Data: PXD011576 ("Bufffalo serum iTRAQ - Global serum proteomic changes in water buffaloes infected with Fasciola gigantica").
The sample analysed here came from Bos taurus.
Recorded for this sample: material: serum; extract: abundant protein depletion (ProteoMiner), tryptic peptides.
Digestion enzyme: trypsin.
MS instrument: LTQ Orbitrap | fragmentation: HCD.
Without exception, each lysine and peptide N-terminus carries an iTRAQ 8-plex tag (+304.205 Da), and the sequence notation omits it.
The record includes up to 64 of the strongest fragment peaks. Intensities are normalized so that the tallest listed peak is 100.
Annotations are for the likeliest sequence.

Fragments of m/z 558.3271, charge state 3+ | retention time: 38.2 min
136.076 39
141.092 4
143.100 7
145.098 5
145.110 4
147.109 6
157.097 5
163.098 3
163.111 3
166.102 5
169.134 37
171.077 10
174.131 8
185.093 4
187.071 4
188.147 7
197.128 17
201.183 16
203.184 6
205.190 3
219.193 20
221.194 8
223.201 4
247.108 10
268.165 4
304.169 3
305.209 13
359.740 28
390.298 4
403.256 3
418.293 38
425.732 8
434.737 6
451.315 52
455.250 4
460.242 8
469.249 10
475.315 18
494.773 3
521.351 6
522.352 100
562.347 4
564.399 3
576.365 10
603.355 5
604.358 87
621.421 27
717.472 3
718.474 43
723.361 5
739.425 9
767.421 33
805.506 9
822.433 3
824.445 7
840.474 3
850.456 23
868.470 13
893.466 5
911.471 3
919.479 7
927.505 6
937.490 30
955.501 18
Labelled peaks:
y1 451.32
y2 522.35
y3 621.42
y4 718.47
y4++ 359.74
y5 805.51
y5++ 403.26
b1 418.29
b2 475.32
b3 604.36
b4 767.42
b5 868.47
b6 955.50
b5-H2O 850.46
b6-H2O 937.49
a1 390.30
a3 576.37
a4 739.43
a5 840.47
a6 927.51
int(SP-CO) 157.10
int(PV-CO) 169.13
int(SP) 185.09
int(GQ[Deamidated]) 187.07
int(PV) 197.13
int(PVA) 268.17
imm. Y 136.08
whole tag 305.21
Candidate peptides:
- LGQ[Deamidated]YTSPVAK (confidence 99%)
Modifications: deamidation on Q3; Precursor mass error: -3.7 ppm; Explained intensity: 75%; Bonds covered: 9 of 9; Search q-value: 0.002; Observed mass: 1671.959 Da